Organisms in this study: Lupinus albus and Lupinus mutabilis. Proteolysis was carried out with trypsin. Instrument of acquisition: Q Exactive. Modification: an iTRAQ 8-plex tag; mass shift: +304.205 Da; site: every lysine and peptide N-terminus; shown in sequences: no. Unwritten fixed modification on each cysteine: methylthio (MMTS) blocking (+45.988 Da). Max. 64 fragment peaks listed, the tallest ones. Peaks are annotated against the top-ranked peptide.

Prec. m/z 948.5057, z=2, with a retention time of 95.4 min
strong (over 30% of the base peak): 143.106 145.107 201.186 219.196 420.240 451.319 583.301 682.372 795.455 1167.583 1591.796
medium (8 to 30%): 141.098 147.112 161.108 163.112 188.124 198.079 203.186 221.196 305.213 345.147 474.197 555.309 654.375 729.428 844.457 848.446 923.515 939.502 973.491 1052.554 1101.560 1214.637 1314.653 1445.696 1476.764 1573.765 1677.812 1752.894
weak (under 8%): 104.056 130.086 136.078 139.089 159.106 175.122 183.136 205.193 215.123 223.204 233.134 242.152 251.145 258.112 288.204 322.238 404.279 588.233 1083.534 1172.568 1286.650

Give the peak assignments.
Imm-Y 136.078
internal-IQ 242.152
cleaved tag 305.213
b1 420.240
y1 451.319
a2 555.309
b2 583.301
a3 654.375
b3 682.372
y3 729.428
b4 795.455
y4 844.457
b5 923.515
p-H2O++ 939.502
y5 973.491
b6 1052.554
y6-H2O 1083.534
y6 1101.560
b7 1167.583
y7 1214.637
a8 1286.650
b8 1314.653
b9 1445.696
y9 1476.764

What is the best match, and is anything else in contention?
DYVIQEDFMK [99%]

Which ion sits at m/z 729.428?
The annotation at m/z 729.428 is y3, which stands for the last 3 residues (FMK), charge 1+.

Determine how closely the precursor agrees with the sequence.
m/z (calc) = 948.5053; error = +0.4 ppm.

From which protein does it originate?
Putative proteasome endopeptidase complex (Lalb_Chr14g0369541, A0A6A5NNV4, Lupinus albus), residues 365 to 374; the same sequence is also encoded elsewhere (other genes: 1).